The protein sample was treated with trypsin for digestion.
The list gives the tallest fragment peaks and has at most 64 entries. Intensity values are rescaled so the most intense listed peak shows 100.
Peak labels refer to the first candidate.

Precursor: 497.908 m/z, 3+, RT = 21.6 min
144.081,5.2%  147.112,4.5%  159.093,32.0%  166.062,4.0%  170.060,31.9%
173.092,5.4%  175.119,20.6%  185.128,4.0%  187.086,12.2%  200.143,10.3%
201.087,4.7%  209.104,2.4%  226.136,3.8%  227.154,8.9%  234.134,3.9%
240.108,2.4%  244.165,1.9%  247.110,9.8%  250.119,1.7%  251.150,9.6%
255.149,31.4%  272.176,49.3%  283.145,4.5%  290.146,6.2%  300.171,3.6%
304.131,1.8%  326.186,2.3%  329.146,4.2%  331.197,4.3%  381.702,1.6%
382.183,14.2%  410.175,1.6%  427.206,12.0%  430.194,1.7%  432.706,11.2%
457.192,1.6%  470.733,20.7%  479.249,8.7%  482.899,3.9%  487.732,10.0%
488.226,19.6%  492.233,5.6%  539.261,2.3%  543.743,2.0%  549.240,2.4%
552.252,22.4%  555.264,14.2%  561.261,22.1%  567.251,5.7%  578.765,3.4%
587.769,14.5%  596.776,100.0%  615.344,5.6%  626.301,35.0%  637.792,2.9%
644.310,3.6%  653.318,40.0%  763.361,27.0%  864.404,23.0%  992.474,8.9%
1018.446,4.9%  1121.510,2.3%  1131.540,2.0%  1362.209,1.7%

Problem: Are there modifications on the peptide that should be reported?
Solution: Nope.

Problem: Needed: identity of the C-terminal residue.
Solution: The residue is arginine (R).

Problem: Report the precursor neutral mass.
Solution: With 1.00728 as the proton mass, (m/z − 1.00728) × 3 = 1490.702 Da.

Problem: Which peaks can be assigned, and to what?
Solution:
y1: 175.119
y2: 290.146
y3: 427.206
y4: 555.264
y5: 626.301
y6: 763.361
y6^2+: 382.183
y7: 864.404
y7^2+: 432.706
y8: 992.474
y9: 1121.510
y9^2+: 561.261
y10^2+: 596.776
y11^2+: 653.318
b2: 300.171
y3-NH3: 410.175
y8-H2O^2+: 487.732
y8-NH3^2+: 488.226
y9-H2O^2+: 552.252
y10-H2O^2+: 587.769
y11-H2O^2+: 644.310
a2: 272.176
precursor-NH3^3+: 492.233
int(AE-CO): 173.092
int(IA): 185.128
int(AE): 201.087
int(HA): 209.104
int(AEQ): 329.146
int(AEQT): 430.194
imm(W): 159.093

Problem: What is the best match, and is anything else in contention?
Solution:
* WIAEQTHAQHDR, probability 99%

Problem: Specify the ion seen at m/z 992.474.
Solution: The ion y8 gives the peak at m/z 992.474; it corresponds to the last 8 residues (QTHAQHDR), charge 1+.

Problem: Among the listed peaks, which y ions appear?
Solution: y1, y2, y3, y4, y5, y6, y7, y8, y9, y10 and y11.

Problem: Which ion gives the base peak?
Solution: Identity of m/z 596.776: y10^2+ - the last 10 residues (AEQTHAQHDR), charge 2+.